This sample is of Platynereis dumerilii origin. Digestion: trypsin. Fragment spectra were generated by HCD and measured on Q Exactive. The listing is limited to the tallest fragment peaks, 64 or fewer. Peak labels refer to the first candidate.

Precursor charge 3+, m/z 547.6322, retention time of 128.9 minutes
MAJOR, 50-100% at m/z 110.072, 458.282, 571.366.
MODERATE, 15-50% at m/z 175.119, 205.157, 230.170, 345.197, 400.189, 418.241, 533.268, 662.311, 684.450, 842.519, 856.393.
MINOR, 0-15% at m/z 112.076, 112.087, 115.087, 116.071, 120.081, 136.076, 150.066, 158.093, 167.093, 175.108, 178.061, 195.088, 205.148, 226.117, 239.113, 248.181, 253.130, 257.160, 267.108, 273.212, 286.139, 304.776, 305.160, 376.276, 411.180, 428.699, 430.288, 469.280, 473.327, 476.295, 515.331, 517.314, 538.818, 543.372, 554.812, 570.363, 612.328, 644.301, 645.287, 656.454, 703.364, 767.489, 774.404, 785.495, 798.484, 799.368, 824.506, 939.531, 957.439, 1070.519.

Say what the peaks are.
175.119 -> y1 +R; 418.241 -> y4 +GSV; 533.268 -> y5 +D; 662.311 -> y6 +E; 799.368 -> y7 +H; 400.189 -> y7^2; 856.393 -> y8 +G; 428.699 -> y8^2; 957.439 -> y9 +T; 1070.519 -> y10 +L; 345.197 -> b1 +[TMT6plex]-D; 458.282 -> b2 +L; 571.366 -> b3 +L; 684.450 -> b4 +L; 785.495 -> b5 +T; 842.519 -> b6 +G; 554.812 -> b8^2 +HE; 612.328 -> b9^2 +D; 158.093 -> y1-NH3; 257.160 -> y2-NH3; 644.301 -> y6-H2O; 645.287 -> y6-NH3; 767.489 -> b5-H2O; 824.506 -> b6-H2O; 430.288 -> a2; 543.372 -> a3; 656.454 -> a4; 167.093 -> int GH-CO; 195.088 -> int GH; 239.113 -> int HE-CO; 267.108 -> int HE; 110.072 -> imm(H); 112.087 -> imm(R-NH3); 230.170 -> cleaved tag

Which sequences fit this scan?
[TMT6plex]-DLLLTGHEDGSVR, 99%

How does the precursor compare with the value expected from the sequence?
The calculated m/z comes out at 547.6317, for an error of +0.9 ppm.

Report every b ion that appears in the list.
b1, b2, b3, b4, b5, b6, b8 and b9.

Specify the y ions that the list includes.
y1, y4, y5, y6, y7, y8, y9 and y10.

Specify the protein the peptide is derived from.
L(2)gl (A0A2H5BF95), residues 449 to 461.